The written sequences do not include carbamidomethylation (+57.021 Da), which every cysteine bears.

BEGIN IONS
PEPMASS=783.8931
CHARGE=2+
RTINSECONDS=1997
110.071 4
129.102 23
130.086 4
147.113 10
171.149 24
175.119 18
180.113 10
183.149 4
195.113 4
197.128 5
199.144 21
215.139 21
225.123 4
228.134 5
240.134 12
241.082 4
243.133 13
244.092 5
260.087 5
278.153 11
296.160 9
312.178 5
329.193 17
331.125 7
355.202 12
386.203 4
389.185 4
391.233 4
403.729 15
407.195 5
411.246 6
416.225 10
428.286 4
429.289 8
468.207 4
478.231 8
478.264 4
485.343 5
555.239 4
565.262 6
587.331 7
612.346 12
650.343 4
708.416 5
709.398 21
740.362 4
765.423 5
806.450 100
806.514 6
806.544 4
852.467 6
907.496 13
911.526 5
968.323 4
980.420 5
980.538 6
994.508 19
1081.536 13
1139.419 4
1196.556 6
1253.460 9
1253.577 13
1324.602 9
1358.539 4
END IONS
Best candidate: ELAGN(deam)SSTPPPVSPGR [secure]
Modified residues: deamidation on N5 | Species: Homo sapiens | Neutral mass: 1565.772 Da
Explained peaks: y8 (806.450), y7 (709.398), a2 (215.139), y1 (175.119), y3 (329.193), y8++ (403.729), b2 (243.133), y9 (907.496), y6 (612.346), y4 (416.225), b3-H2O (296.160), internal AGN(deam)S (331.125), internal PV (197.128), internal AGN(deam) (244.092), internal GN(deam)S (260.087), internal PPPVS (478.264), b6-H2O (555.239), internal PPPV (391.233), b5-H2O (468.207), b2-H2O (225.123), internal PP (195.113)

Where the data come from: Source species: Homo sapiens. The sample: clinical group: histologically normal; time: adult; material: CD8+ T cells; extract: basic reversed-phase peptide fractionation; method: basic reversed-phase fractionation, LTQ Orbitrap Elite; fraction: 19. Peptides were produced with trypsin as the protease. The peptide ions were fragmented by HCD.